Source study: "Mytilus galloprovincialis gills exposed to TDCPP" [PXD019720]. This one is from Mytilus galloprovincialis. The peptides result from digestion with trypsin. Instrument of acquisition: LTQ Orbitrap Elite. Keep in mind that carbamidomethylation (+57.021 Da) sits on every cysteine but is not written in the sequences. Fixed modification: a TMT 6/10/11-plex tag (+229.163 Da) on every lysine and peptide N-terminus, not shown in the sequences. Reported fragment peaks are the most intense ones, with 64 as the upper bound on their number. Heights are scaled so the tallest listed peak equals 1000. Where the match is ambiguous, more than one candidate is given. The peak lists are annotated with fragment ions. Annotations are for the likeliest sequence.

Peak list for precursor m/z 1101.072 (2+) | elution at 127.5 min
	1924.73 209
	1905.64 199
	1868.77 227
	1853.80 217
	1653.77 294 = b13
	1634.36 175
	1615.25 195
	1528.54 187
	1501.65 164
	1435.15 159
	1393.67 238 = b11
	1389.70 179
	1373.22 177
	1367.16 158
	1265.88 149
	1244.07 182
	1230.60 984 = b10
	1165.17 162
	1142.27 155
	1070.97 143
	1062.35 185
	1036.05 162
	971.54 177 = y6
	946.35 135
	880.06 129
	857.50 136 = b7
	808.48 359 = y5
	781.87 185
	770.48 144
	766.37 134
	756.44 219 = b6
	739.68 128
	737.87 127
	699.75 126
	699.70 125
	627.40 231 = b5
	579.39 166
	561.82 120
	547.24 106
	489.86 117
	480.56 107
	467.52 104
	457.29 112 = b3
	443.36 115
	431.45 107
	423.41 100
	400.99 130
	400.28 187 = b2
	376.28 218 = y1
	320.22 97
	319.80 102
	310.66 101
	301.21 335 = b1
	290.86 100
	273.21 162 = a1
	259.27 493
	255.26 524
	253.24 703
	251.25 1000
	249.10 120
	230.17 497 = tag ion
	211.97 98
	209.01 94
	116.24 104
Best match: AVGGLETEEDYPYTAK (confidence 0.99)
Matched intensity: 31%; Bond coverage: 10 of 15; Protein match: Cathepsin L (MGAL_10B048562, A0A8B6ERX1); Protein positions: 226-241; Protein's organism: Mytilus galloprovincialis; Residues whose order the peaks leave open: G4-L5, E8-D10, P12-Y13, T14-A15